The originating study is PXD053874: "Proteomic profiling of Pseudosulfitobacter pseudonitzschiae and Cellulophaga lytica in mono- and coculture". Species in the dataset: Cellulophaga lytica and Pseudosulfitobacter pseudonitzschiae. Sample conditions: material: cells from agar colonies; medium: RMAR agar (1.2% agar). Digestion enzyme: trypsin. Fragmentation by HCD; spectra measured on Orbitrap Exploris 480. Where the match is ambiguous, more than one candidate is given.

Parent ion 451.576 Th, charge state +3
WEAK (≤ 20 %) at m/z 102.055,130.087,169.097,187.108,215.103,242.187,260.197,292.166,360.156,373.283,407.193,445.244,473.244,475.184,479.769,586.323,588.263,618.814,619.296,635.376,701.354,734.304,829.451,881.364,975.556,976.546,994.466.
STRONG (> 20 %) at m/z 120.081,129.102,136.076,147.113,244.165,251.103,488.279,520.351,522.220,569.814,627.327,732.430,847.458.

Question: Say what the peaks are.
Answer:
| m/z | ion |
|---|---|
| 147.113 | y1 +K |
| 260.197 | y2 +I |
| 373.283 | y3 +L |
| 520.351 | y4 +F |
| 635.376 | y5 +D |
| 732.430 | y6 +P |
| 847.458 | y7 +D |
| 975.556 | y8 +K |
| 488.279 | y8++ |
| 569.814 | y9++ +Y |
| 627.327 | y10++ +D |
| 215.103 | b2 +VD |
| 129.102 | y1-H2O |
| 130.087 | y1-NH3 |
| 242.187 | y2-H2O |
| 829.451 | y7-H2O |
| 479.769 | y8-NH3++ |
| 618.814 | y10-NH3++ |
| 360.156 | b3-H2O |
| 187.108 | a2 |
| 292.166 | int(YK) |
| 407.193 | int(DYK) |
| 473.244 | int(PDFL) |
| 475.184 | int(DPDF) |
| 522.220 | int(DYKD) |
| 586.323 | int(PDFLI) |
| 120.081 | imm(F) |
| 136.076 | imm(Y) |

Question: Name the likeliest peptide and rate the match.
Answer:
  VDYKDPDFLIK (0.99)

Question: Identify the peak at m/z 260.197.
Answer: What appears at m/z 260.197 is y2, namely the last 2 residues (IK), charge 1+.

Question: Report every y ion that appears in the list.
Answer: y1, y2, y3, y4, y5, y6, y7, y8, y9 and y10.